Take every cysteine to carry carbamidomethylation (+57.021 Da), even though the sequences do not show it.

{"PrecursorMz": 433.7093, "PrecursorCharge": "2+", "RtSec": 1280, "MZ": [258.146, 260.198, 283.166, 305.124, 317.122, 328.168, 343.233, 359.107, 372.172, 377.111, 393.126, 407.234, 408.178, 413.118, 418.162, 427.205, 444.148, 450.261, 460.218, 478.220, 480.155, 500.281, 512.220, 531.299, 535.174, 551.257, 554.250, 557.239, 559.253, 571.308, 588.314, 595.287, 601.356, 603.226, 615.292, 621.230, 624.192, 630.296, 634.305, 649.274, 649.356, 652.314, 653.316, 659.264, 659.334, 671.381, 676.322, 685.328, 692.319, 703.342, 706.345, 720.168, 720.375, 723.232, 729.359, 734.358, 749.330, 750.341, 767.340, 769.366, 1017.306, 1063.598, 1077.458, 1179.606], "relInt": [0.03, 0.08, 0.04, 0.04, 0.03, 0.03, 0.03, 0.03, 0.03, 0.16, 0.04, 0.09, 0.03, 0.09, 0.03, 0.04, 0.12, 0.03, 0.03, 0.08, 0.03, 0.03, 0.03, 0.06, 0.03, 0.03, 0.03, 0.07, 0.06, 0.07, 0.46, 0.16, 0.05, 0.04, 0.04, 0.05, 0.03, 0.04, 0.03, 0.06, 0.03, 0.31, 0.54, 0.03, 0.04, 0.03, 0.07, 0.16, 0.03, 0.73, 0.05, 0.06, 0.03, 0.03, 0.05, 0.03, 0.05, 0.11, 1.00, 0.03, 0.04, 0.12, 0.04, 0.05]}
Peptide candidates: {"VDGGMM[+15.9949]LK": "95%"}
Calculated mass: 865.4038 Da | Bonds covered: 5 of 7 | Organism: Flavobacterium johnsoniae | Measured neutral mass: 865.404 Da | Stretches of unproven order: G4-M5, L7-K8
Peaks accounted for:
| m/z | ion |
|---|---|
| 260.20 | y2 |
| 343.23 | y3-CH4SO |
| 393.13 | int. GGMM[+15.9949] |
| 407.23 | y3 |
| 588.31 | y6-CH4SO |
| 595.29 | y5 |
| 652.31 | y6 |
| 703.34 | y7-CH4SO |
| 749.33 | y7-H2O |
| 767.34 | y7 |

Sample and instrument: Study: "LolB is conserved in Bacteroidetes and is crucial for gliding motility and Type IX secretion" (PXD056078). Species: Flavobacterium johnsoniae. Digestion: trypsin. Source instrument: timsTOF Pro.